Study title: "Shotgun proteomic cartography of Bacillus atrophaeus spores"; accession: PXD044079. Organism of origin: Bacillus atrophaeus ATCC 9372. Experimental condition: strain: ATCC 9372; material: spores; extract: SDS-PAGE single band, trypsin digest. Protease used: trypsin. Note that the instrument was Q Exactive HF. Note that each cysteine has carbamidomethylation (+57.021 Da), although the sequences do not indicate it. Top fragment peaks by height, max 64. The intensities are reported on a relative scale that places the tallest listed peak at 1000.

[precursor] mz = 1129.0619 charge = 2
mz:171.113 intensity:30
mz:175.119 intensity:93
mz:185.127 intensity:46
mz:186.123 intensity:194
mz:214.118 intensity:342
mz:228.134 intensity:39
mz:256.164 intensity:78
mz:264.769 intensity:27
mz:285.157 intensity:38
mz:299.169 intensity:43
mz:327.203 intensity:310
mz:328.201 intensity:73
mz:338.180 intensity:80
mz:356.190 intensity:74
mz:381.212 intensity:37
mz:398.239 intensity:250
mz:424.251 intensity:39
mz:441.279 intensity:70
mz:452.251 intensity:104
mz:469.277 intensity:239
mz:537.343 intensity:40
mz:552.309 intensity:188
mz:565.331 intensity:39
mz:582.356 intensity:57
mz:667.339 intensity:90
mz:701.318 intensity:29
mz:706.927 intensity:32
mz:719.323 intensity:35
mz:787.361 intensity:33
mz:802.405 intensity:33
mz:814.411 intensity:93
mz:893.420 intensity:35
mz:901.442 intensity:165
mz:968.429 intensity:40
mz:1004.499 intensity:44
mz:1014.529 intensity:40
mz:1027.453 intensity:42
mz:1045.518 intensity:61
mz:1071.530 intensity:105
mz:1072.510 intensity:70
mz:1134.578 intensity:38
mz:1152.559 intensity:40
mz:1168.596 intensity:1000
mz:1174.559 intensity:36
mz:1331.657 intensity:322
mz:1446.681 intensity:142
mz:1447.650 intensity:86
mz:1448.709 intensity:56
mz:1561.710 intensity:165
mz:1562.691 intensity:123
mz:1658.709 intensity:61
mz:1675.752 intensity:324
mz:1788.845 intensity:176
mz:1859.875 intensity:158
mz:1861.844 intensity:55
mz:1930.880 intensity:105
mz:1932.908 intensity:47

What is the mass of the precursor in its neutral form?
Taking the proton mass 1.00728 off the m/z and then multiplying by 2 gives 2256.109 Da.

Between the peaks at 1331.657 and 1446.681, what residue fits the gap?
The step is 115.024; aspartate (D) has residue mass 115.027 and matches it.

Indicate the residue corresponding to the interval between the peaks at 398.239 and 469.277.
The two peaks differ by 71.038; this matches alanine (A), residue mass 71.037.

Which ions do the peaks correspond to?
y1 175.119 | y2 338.180 | y4 552.309 | y5 667.339 | y6 814.411 | y7 901.442 | y8 1014.529 | y9 1071.530 | y10 1168.596 | y11 1331.657 | y12 1446.681 | y13 1561.710 | y14 1675.752 | y15 1788.845 | y16 1859.875 | y17 1930.880 | b2 214.118 | b3 327.203 | b4 398.239 | b5 469.277 | b6 582.356 | y14-NH3 1658.709 | b4-NH3 381.212 | b5-NH3 452.251 | b6-NH3 565.331 | b10-NH3 1072.510 | a2 186.123 | a5 441.279 | internal GL 171.113 | internal LA 185.127 | internal LN 228.134 | internal LAA 256.164 | internal ALN 299.169

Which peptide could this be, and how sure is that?
- NVLAALNDDYPGLSFDTIYR (prob. 99%)

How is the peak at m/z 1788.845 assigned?
What appears at m/z 1788.845 is y15, namely the last 15 residues (LNDDYPGLSFDTIYR), charge 1+.

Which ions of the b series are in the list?
b2, b3, b4, b5 and b6.